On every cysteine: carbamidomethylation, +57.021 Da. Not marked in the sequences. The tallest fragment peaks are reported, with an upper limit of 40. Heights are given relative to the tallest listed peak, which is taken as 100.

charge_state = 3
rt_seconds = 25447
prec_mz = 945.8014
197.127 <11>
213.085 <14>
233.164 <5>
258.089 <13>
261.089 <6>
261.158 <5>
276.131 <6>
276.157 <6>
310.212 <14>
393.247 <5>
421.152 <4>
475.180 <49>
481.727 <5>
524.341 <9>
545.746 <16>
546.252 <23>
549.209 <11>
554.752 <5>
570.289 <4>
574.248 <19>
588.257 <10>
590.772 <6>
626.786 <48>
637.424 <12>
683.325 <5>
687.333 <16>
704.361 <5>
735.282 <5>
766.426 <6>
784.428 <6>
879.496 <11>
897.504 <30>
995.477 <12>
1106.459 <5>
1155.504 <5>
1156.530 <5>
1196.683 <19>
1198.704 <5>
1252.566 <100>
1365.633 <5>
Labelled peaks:
1252.57 y9
475.18 int. PDFD
626.79 y9++
897.50 b8
574.25 int. PDFDV
687.33 y5-NH3
310.21 int. PVL
213.09 int. PD
258.09 int. PC
637.42 int. PVLTLL
995.48 y7
197.13 int. PV
549.21 int. PCYQ
879.50 b8-H2O
524.34 int. PVLTL
766.43 b7-H2O
276.16 y2
261.09 b2
784.43 b7
683.33 y10++
704.36 y5
1155.50 y8
1365.63 y10
421.15 int. PCY
570.29 b5
Proposed sequence: MEPVLTLLPDFDVIPCYQWLEEK 90%
Modifications: only the fixed ones
Elemental formula: C132H199N27O38S2
Theoretical neutral mass: 2834.3911 Da
Error: -3.1 ppm
Intensity explained: 77%
Cleavages seen: 10 of 22
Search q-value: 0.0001
Stretches of unproven order: M1-E2, P3-L5, T6-L7, P9-V13, Y17-Q18, W19-E21, E22-K23

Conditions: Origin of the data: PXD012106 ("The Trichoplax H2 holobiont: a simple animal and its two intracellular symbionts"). Organism of origin: Trichoplax sp. H2. The sample: material: whole animals. Digestion protease: trypsin. Spectra from Q Exactive, fragmentation method HCD.